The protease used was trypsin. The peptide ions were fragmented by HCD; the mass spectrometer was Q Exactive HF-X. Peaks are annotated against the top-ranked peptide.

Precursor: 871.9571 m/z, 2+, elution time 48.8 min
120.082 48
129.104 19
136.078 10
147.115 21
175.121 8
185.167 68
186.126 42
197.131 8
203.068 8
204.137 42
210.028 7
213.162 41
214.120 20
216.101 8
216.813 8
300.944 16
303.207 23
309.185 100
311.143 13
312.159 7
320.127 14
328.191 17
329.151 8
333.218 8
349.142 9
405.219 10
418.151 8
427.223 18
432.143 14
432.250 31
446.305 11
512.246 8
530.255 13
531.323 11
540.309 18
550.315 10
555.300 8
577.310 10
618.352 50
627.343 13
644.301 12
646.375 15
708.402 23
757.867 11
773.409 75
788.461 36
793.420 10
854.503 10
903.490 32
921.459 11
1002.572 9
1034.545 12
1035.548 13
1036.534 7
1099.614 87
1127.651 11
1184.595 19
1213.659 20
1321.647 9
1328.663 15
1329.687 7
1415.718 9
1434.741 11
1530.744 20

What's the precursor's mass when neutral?
Subtract 1.00728 from the m/z and multiply the result by 2: 1741.900 Da.

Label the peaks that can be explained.
147.115 y1 | 204.137 y2 | 303.207 y3 | 432.250 y4 | 531.323 y5 | 618.352 y6 | 788.461 y8 | 903.490 y9 | 1099.614 y11 | 550.315 y11^2 | 1213.659 y12 | 1415.718 y14 | 1530.744 y15 | 213.162 b2 | 328.191 b3 | 530.255 b5 | 644.301 b6 | 129.104 y1-18 | 186.126 y2-18 | 512.246 b5-18 | 185.167 a2 | 197.131 internal-PV | 203.068 internal-N(+0.98)S | 312.159 internal-PVD | 432.143 internal-N(+0.98)SDN

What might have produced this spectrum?
IVN(+0.98)SDNPVDGISVEVGK, 99%

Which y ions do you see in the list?
y1, y2, y3, y4, y5, y6, y8, y9, y11, y12, y14 and y15.

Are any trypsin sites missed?
No.

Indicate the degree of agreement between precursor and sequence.
From the calculated m/z, 871.9440, an error of +15.0 ppm follows.